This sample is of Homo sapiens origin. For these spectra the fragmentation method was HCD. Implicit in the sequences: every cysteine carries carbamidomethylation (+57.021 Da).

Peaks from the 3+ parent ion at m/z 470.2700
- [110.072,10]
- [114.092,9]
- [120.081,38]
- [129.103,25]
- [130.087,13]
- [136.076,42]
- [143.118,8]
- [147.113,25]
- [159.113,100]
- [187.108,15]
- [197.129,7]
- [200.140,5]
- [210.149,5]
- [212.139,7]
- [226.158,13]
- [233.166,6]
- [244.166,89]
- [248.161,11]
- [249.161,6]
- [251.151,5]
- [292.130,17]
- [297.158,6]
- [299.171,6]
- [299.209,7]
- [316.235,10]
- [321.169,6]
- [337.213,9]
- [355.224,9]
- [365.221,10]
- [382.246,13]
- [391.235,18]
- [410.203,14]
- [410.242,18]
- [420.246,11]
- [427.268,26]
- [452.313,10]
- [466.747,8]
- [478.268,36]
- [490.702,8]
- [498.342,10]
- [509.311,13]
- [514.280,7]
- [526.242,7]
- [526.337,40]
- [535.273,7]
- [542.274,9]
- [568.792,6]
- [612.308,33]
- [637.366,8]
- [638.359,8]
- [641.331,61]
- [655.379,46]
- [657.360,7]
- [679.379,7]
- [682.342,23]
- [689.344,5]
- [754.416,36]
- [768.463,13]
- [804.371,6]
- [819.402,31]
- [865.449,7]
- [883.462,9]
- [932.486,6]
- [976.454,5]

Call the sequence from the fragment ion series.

Since the precursor at m/z 470.2700 has charge 3+, its neutral mass is 1407.788 Da.

y ladder from the C-terminus, baseline water + proton = 19.018:
y1 147.113: +128.095 = K
y2 244.166: +97.053 = P
y3 391.235: +147.069 = F
y4 478.268: +87.033 = S
y5 641.331: +163.063 = Y
y6 754.416: +113.085 = L/I
y7 883.462: +129.046 = E
Remaining mass between the last y ion and MH+: 525.33 = a gap, left open

b ions in order from the N-terminus, measured from a proton (1.007):
b(n) 299.209: +298.202 = a gap, left open
b(n) 427.268: +128.059 = Q
b(n) 526.337: +99.069 = V
b(n) 655.379: +129.042 = E
b(n) 768.463: +113.084 = L/I

These singly charged ions give only part of the sequence: [298.202 Da]QVELYSFPK. L is written for L/I.

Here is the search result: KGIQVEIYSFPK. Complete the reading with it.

298.202 Da is KGI, whose residues add up to 298.200.
Its calculated mass is 1407.776 Da, and the precursor gives 1407.788.

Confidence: 0.99
Matched peaks: {"120.08": "imm(F)", "129.10": "y1-H2O", "130.09": "y1-NH3", "136.08": "imm(Y)", "147.11": "y1", "226.16": "y2-H2O", "244.17": "y2", "299.17": "int(GIQ)", "299.21": "b3", "321.17": "y5^2+", "391.24": "y3", "410.24": "b4-NH3", "427.27": "b4", "478.27": "y4", "498.34": "a5", "509.31": "b5-NH3", "526.34": "b5", "637.37": "b6-H2O", "638.36": "b6-NH3", "641.33": "y5", "655.38": "b6", "754.42": "y6", "768.46": "b7", "865.45": "y7-H2O", "883.46": "y7"}